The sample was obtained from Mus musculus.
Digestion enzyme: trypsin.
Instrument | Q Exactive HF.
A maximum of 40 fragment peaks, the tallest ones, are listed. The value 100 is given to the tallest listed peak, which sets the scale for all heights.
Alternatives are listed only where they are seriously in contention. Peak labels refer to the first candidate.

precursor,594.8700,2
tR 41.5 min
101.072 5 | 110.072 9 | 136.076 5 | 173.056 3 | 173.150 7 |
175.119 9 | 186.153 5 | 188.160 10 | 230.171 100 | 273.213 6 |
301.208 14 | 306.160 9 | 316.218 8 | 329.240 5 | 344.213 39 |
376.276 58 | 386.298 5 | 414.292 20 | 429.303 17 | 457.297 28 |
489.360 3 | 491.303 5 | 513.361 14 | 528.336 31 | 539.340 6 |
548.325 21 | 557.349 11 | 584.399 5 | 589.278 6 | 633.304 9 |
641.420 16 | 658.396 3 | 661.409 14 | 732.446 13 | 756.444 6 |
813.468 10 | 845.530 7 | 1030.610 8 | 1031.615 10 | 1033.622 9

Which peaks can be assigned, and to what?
{"376.28": "y(1)", "491.30": "y(2)", "548.33": "y(3)", "661.41": "y(4)", "732.45": "y(5)", "845.53": "y(6)", "344.21": "b(1)", "457.30": "b(2)", "528.34": "b(3)", "641.42": "b(4)", "813.47": "b(6)", "316.22": "a(1)", "429.30": "a(2)", "173.06": "int GD", "230.17": "intact tag"}

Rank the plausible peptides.
(tmt)-NLALGDK(tmt) (prob. 0.90)

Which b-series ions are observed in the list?
b1, b2, b3, b4 and b6.

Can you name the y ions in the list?
y1, y2, y3, y4, y5 and y6.